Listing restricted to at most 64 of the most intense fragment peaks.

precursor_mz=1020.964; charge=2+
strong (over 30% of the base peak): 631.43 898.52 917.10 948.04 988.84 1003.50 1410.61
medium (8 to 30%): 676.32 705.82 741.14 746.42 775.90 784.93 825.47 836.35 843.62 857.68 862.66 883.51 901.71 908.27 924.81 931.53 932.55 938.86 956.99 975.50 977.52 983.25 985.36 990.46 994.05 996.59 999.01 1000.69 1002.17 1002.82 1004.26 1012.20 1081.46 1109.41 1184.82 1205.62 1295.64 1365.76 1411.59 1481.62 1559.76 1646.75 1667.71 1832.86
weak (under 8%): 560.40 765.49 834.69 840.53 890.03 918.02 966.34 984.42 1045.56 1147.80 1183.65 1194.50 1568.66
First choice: AHWSGHC[Carbamidomethyl]C[Carbamidomethyl]LWDASVQVK (confidence 99%)
Matched intensity: 55% | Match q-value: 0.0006
Ion assignments:
560.40 y5
631.43 y6
746.42 y7
932.55 y8
1045.56 y9
1205.62 y10
1365.76 y11
1559.76 y13
1646.75 y14
1832.86 y15
917.10 y15 2+
676.32 b6
836.35 b7
1109.41 b9
1295.64 b10
1410.61 b11
705.82 b11 2+
1481.62 b12
1568.66 b13
784.93 b13 2+
1667.71 b14
834.69 b14 2+
898.52 b15 2+
948.04 b16 2+
1081.46 a9
1012.20 parent-H2O 2+
1411.59 b11 isotope

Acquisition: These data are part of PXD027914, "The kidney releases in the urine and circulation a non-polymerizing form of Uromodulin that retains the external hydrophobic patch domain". This sample is of Homo sapiens origin. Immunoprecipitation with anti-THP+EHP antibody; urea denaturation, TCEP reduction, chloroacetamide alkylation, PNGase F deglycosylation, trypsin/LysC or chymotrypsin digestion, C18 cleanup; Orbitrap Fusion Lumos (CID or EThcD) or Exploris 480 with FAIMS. Experimental condition: method: Orbitrap Fusion Lumos, trypsin digest, CID. Digestion enzyme: trypsin. The fragments were produced by CID. Fragment masses are of low resolution, good to about 0.5 m/z.